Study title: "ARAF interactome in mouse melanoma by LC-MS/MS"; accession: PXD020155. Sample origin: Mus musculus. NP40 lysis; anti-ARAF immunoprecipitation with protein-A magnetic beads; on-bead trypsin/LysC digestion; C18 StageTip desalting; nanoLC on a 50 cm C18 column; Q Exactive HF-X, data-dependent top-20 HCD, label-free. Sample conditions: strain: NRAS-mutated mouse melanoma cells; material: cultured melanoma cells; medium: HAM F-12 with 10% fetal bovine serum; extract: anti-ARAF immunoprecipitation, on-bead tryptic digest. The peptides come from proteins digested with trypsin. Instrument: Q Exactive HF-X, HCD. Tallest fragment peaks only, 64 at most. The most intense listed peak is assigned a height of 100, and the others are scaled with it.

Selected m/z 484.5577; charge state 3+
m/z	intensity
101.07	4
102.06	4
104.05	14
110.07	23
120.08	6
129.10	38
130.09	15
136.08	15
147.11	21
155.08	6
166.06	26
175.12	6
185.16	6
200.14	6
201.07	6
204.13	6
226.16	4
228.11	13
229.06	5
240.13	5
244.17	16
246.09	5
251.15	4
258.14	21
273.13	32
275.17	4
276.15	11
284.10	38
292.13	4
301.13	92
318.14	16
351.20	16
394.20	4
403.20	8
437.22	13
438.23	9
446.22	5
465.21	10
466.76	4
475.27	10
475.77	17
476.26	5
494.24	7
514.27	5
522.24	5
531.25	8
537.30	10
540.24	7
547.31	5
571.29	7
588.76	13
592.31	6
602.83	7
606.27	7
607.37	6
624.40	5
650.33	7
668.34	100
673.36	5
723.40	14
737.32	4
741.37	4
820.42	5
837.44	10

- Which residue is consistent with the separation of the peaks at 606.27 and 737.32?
  That is a gap of 131.05, so it matches methionine (M) (residue mass 131.04).

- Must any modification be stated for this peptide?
  No, none.

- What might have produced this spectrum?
  DWRKEMTNDEK
Certainty: 99%

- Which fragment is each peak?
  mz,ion
102.06,E immonium
104.05,M immonium
129.10,y1-H2O
130.09,y1-NH3
147.11,y1
258.14,y2-H2O
276.15,y2
284.10,b2-H2O
446.22,y10+++
465.21,b7-H2O++
522.24,b8-H2O++
531.25,b8++
588.76,b9++
606.27,y5
737.32,y6
Likely interfering peptide: YHPGYFGK, charge 2, m/z 484.74; its peaks: y2 204.13, b2 301.13, y3 351.20, y4 514.27, y5 571.29, y6 668.34